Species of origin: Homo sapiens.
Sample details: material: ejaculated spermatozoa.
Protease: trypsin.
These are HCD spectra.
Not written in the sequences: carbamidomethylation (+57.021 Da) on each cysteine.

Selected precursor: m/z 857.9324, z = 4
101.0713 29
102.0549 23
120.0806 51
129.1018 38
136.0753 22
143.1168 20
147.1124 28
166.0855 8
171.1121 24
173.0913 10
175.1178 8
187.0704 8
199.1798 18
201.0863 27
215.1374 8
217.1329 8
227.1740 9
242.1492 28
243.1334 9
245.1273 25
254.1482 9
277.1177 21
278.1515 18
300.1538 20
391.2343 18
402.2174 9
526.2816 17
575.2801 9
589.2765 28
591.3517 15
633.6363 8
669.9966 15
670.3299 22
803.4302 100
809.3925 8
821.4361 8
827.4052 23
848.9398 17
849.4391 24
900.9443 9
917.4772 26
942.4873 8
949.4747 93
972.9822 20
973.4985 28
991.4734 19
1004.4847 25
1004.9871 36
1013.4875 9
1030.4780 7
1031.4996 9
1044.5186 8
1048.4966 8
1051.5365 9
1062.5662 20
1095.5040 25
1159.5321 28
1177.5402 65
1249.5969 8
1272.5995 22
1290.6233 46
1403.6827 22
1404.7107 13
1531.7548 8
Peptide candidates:
* EAVADRTTFGELIQPFFEKEM(+15.99)AVPDSLLMK (very strong, 99%)
PTMs: oxidation on M21
Molecular formula: C154H242N36O48S2
Theoretical neutral mass: 3427.7044 Da
Precursor error: -1.1 ppm
Matched intensity: 76%
Backbone bonds with an ion: 16 of 29
Precursor neutral mass: 3427.700 Da
Order not shown by the fragments: E1-A2, A4-F9, F17-K19, E20-V23, P24-D25, S26-L27
What each peak is: {"y1": 147.1124, "y2": 278.1515, "y3": 391.2343, "y5": 591.3517, "y7": 803.4302, "y7++": 402.2174, "y11": 1249.5969, "y14++": 827.4052, "y15++": 900.9443, "y16++": 949.4747, "y17++": 1013.4875, "b2": 201.0863, "b3": 300.1538, "b9": 991.4734, "b10": 1048.4966, "b11": 1177.5402, "b11++": 589.2765, "b12": 1290.6233, "b13": 1403.6827, "b14": 1531.7548, "y1-H2O": 129.1018, "y17-H2O++": 1004.4847, "y17-NH3++": 1004.9871, "b10-H2O": 1030.4780, "b11-H2O": 1159.5321, "b12-H2O": 1272.5995, "a1": 102.0549, "a2": 173.0913, "int. AV-CO": 143.1168, "int. AV": 171.1121, "int. AD": 187.0704, "int. LI-CO": 199.1798, "int. EL-CO": 215.1374, "int. PF-CO": 217.1329, "int. LI": 227.1740, "int. IQ": 242.1492, "int. EL": 243.1334, "int. PF": 245.1273, "int. FE": 277.1177, "int. PDSLL": 526.2816, "imm Q": 101.0713, "imm F": 120.0806}